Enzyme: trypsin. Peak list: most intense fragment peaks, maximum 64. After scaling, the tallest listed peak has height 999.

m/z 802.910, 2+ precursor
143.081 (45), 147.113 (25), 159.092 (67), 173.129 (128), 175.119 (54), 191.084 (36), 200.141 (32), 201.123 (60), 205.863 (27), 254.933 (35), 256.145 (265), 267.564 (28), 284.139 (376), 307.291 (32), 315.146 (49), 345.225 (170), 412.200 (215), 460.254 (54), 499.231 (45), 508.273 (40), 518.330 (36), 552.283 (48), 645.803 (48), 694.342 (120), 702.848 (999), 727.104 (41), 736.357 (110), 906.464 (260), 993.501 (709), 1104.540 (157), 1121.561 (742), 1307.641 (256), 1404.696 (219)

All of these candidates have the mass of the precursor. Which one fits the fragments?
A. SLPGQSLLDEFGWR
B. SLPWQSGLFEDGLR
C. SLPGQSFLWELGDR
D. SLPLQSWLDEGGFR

Chosen: B (SLPWQSGLFEDGLR). Looking at matched b and y ions, we get 6 for A, 11 for B, 6 for C and 5 for D.

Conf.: 99%
Fragment annotation: 175.119 [y1], 345.225 [y3], 460.254 [y4], 736.357 [y6], 906.464 [y8], 993.501 [y9], 1121.561 [y10], 1307.641 [y11], 1404.696 [y12], 702.848 [y12++], 201.123 [b2], 1104.540 [y10-NH3], 552.283 [y10-H2O++], 645.803 [y11-NH3++], 694.342 [y12-NH3++], 173.129 [a2], 256.145 [PW-CO internal], 284.139 [PW internal], 315.146 [WQ internal], 412.200 [PWQ internal], 499.231 [PWQS internal], 159.092 [immonium W]